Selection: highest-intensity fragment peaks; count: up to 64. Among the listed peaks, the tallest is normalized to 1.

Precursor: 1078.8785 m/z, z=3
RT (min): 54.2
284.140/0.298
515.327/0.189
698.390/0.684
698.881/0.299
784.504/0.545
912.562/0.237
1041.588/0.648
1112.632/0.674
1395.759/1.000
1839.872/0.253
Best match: EYTEDLGHPLPSNGDLTPWAEQGVLLLNR
P(correct): 0.60
Neutral mass: 3233.614 Da
Fragment ions:
284.140/0.298 = int. PW
515.327/0.189 = y4+
698.390/0.684 = y12++
698.881/0.299 = ?
784.504/0.545 = y7+
912.562/0.237 = y8+
1041.588/0.648 = y9+
1112.632/0.674 = y10+
1395.759/1.000 = y12+
1839.872/0.253 = b17+

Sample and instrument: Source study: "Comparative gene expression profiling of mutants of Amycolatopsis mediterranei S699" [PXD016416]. The sample was obtained from Amycolatopsis mediterranei S699. Conditions of this sample: material: cells. Proteolysis: trypsin. Mass spectrometer: Q Exactive.